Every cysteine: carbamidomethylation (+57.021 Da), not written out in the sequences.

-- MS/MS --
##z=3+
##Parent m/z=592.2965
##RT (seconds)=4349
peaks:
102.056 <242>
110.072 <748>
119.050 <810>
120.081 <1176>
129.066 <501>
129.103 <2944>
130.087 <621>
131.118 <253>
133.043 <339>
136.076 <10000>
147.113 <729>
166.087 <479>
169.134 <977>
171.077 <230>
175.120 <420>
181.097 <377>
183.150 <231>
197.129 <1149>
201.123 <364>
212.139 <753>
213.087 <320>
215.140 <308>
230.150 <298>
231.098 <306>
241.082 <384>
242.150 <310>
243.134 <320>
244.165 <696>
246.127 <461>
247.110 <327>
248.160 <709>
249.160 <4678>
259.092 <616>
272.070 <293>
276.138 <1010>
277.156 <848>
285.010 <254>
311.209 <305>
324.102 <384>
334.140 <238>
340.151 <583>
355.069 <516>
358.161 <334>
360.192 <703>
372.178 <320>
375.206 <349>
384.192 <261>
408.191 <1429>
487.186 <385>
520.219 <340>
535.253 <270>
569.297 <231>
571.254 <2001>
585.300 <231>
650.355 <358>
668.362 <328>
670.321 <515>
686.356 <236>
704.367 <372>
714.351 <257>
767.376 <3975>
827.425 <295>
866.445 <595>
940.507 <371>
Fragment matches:
y1 +K	147.113
y2 +T	248.160
y3 +C	408.191
y4 +Y	571.254
y5 +V	670.321
y6 +P	767.376
y6++	384.192
y7 +V	866.445
b2 +YL	277.156
y1-H2O	129.103
y1-NH3	130.087
y2-H2O	230.150
a2	249.160
int. VP-CO	169.134
int. VP	197.129
int. LE-CO	215.140
int. EE-CO	231.098
int. EE-H2O	241.082
int. LE	243.134
int. VM[Oxidation]	247.110
int. EE	259.092
int. M[Oxidation]K	276.138
int. YC	324.102
int. EEV-H2O	340.151
int. EEV	358.161
int. PVY	360.192
int. LEE	372.178
int. VM[Oxidation]K	375.206
int. PVYC	520.219
imm. E	102.056
imm. C(cam)	133.043
imm. Y	136.076
Ranking:
1. YLEEVM[Oxidation]KVPVYCTK [0.99]
Mods: oxidation on M6 | Theoretical neutral mass: 1773.8681 Da | Error: -0.3 ppm | Bonds covered: 8 of 13 | Protein's organism: Homo sapiens | Order not fixed by the main ion series: Y1-L2, E3-K7

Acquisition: Material from Homo sapiens was analysed. The sample: strain: HUVEC (primary human umbilical vein endothelial cells); material: endothelial cells; treatment: interleukin 1-beta; extract: cytoplasmic fraction; method: Q Exactive, data-dependent acquisition, label-free. The digesting enzyme was trypsin. Precursors were fragmented using HCD.